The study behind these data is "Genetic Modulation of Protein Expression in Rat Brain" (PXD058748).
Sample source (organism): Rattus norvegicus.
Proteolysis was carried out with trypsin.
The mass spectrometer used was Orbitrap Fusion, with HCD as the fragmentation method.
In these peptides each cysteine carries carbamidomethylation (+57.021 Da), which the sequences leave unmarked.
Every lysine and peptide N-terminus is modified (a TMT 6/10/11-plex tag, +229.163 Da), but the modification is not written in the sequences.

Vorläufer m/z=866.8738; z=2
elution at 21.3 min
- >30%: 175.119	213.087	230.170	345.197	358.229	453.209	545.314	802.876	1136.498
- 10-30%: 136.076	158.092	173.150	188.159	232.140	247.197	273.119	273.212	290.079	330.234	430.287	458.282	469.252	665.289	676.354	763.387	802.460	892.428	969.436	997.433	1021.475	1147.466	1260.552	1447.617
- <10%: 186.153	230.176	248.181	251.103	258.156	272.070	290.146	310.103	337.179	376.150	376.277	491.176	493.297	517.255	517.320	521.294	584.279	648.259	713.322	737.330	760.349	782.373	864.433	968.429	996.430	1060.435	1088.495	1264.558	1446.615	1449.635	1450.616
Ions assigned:
* 158.092 = y1-NH3
* 175.119 = y1
* 230.170 = whole tag
* 258.156 = y2-CH4SO
* 345.197 = b1
* 430.287 = a2
* 458.282 = b2
* 517.320 = a3
* 545.314 = b3
* 676.354 = b4
* 763.387 = b5
* 864.433 = a6
* 892.428 = b6
* 1021.475 = b7
* 1136.498 = b8
* 1264.558 = b9
Ranking:
  DLSMSEEDQM[Oxidation]M[Oxidation]R: almost certain
Chemical formula: C64[13C]4H114N17[15N]O28S3; Mass error: +0.8 ppm; Bonds covered: 10 of 11; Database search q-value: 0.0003; Measured neutral mass: 1731.733 Da